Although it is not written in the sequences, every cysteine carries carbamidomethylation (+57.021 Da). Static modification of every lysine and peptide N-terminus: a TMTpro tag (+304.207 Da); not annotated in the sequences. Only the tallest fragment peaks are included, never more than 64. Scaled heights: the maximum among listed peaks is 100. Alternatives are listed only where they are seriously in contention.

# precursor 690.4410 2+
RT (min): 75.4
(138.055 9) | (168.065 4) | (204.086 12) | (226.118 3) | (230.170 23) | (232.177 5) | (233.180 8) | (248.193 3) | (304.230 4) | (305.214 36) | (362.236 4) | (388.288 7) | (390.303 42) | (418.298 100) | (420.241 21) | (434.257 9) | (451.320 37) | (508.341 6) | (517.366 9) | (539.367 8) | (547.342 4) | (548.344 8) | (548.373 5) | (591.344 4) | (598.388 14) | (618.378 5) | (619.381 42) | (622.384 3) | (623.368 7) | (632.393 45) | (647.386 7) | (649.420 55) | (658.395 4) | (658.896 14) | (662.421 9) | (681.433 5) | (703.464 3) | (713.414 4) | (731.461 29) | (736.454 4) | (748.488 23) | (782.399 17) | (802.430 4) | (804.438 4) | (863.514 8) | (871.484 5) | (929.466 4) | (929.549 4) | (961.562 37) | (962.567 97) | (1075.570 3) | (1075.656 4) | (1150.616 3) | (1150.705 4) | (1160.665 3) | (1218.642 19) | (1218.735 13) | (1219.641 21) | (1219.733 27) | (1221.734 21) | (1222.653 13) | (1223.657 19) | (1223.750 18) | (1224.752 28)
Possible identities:
* IVDVPTK (prob. 95%)
Calculated monoisotopic mass: 1378.8681 Da
Precursor mass error: -0.5 ppm
Matched intensity: 38%
Cleavages seen: 5 of 6
Protein match: 2-phosphoxylose phosphatase 1 (PXYLP1, Q8TE99)
Species: Homo sapiens
Precursor neutral mass: 1378.867 Da
Stretches of unproven order: P5-T6
Annotation: 451.32 [y1], 649.42 [y3], 748.49 [y4], 863.51 [y5], 418.30 [b1], 517.37 [b2], 632.39 [b3], 731.46 [b4], 390.30 [a1], 703.46 [a4], 681.43 [precursor-H2O^2+], 305.21 [whole tag]

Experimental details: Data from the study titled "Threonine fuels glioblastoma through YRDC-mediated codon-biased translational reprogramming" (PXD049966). The origin of the sample is Homo sapiens. Recorded for this sample: strain: GSC456; material: glioblastoma stem cells; health: glioblastoma; fraction: 04. enzyme=trypsin. Tandem mass spectra were obtained on Orbitrap Fusion Lumos by means of HCD fragmentation.